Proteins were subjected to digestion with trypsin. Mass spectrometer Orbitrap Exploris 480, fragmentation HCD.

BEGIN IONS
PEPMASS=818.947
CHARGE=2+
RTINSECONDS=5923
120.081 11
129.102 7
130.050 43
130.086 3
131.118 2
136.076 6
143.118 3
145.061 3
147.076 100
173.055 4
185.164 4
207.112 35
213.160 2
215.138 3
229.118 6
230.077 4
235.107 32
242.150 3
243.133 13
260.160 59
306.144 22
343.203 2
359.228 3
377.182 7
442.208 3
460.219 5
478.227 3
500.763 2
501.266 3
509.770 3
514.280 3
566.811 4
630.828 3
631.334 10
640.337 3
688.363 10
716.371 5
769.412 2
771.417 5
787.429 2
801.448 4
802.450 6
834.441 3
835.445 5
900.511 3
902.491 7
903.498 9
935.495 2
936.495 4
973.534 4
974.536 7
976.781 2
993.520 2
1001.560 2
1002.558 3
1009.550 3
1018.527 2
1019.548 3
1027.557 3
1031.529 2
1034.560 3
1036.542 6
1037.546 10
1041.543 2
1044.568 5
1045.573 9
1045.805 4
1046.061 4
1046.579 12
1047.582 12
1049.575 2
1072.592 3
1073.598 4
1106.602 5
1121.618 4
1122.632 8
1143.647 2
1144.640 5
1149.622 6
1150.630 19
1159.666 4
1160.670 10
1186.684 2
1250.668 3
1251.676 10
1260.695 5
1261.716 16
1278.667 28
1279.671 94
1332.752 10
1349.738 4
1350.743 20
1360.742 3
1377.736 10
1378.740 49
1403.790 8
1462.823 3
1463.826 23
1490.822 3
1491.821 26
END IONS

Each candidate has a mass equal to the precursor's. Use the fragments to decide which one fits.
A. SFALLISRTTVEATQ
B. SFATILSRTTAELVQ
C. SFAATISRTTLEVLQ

C = SFAATISRTTLEVLQ. b and y ions matched: 4 for A, 7 for B and 16 for C.

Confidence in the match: 99%
Ion assignments:
- y(1), 147.08
- y(2), 260.16
- y(3), 359.23
- y(9), 1046.58
- y(10), 1159.67
- b(2), 235.11
- b(3), 306.14
- b(4), 377.18
- b(5), 478.23
- b(8), 834.44
- b(9), 935.50
- b(10), 1036.54
- b(11), 1149.62
- b(12), 1278.67
- b(13), 1377.74
- b(14), 1490.82
- y(1)-NH3, 130.05
- y(2)-H2O, 242.15
- y(2)-NH3, 243.13
- b(5)-H2O, 460.22
- b(10)-H2O, 1018.53
- b(10)-H2O++, 509.77
- b(12)-H2O++, 630.83
- a(2), 207.11
- a(12), 1250.67
- a(13), 1349.74
- a(14), 1462.82
- VL-CO internal, 185.16
- VL internal, 213.16
- TI internal, 215.14
- EV internal, 229.12
- F immonium, 120.08
- y(9) iso1, 1047.58